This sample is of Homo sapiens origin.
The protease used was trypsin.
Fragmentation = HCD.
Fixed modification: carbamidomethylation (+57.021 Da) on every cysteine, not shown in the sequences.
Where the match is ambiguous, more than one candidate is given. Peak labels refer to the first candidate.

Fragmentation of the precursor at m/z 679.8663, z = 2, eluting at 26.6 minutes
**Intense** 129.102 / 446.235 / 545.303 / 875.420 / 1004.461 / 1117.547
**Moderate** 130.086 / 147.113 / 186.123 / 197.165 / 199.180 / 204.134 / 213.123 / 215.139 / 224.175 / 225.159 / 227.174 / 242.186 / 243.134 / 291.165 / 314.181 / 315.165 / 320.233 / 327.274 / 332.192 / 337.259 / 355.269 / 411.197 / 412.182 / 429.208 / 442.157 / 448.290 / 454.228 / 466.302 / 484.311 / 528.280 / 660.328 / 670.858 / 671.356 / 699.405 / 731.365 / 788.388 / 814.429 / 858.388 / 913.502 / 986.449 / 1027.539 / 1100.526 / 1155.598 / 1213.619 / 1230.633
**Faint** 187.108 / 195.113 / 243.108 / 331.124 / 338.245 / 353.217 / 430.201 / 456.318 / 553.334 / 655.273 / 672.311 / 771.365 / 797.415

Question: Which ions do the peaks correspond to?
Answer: y1+ +K = 147.113; y2+ +G = 204.134; y3+ +Q = 332.192; y4+ +N = 446.235; y5+ +V = 545.303; y6+ +D = 660.328; y7+ +A = 731.365; y8+ +G = 788.388; y9+ +S = 875.420; y10+ +E = 1004.461; y11+ +L = 1117.547; y12+ +L = 1230.633; b2+ +KL = 242.186; b3+ +L = 355.269; b4+ +E = 484.311; b7+ +SGA = 699.405; b8+ +D = 814.429; b9+ +V = 913.502; b10+ +N = 1027.539; b11+ +Q = 1155.598; y1-H2O+ = 129.102; y1-NH3+ = 130.086; y2-H2O+ = 186.123; y2-NH3+ = 187.108; y3-H2O+ = 314.181; y3-NH3+ = 315.165; y4-NH3+ = 429.208; y5-NH3+ = 528.280; y8-NH3+ = 771.365; y9-NH3+ = 858.388; y10-H2O+ = 986.449; y11-NH3+ = 1100.526; b2-H2O+ = 224.175; b2-NH3+ = 225.159; b3-H2O+ = 337.259; b3-NH3+ = 338.245; b4-H2O+ = 466.302; b5-H2O+ = 553.334; a3+ = 327.274; a4+ = 456.318; p-H2O++ = 670.858; p-NH3++ = 671.356; internal LL-CO = 199.180; internal LE-CO = 215.139; internal LL = 227.174; internal NQ = 243.108; internal LE = 243.134; internal SGAD = 331.124

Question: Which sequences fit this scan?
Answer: KLLESGADVNQGK
Chance of being right: 99%

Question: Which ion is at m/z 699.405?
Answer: The peak at m/z 699.405 is b7+: the first 7 residues (KLLESGA), charge 1+.